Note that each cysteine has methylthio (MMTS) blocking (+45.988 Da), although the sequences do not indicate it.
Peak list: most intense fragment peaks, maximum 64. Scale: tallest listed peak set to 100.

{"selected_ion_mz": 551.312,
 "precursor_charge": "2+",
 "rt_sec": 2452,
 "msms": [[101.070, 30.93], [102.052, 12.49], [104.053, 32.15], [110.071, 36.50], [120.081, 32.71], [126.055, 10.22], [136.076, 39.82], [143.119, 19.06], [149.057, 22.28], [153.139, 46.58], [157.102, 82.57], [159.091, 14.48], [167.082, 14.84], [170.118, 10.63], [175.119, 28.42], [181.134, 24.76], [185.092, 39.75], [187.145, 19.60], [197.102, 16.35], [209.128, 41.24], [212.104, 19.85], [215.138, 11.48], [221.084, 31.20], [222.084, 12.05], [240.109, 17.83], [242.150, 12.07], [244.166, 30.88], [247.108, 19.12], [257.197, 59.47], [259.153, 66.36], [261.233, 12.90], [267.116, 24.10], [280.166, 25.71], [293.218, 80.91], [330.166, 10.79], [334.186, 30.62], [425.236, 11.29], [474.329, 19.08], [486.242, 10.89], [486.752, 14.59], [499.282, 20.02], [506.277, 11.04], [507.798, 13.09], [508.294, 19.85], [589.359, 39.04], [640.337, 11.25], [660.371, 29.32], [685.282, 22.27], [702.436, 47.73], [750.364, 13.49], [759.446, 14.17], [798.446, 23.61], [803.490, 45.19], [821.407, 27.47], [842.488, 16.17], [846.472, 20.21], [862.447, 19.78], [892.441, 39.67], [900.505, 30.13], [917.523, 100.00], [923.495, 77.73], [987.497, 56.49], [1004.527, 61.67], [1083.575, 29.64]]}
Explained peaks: 474.329 [y4] | 589.359 [y5 +D] | 702.436 [y6 +I] | 803.490 [y7 +T] | 917.523 [y8 +N] | 507.798 [y9++ +P] | 185.092 [b2 +SP] | 900.505 [y8-NH3] | 499.282 [y9-NH3++] | 167.082 [b2-H2O]
Ranking:
1) SPNTIDTLIK (99%)
Elemental formula: C48H84N12O17; Share of listed intensity explained: 20%; Backbone bonds with an ion: 6 of 9; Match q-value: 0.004; Precursor neutral mass: 1100.609 Da

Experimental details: The sample comes from Acipenser baerii. The protease used was trypsin. Instrument: Orbitrap Exploris 480.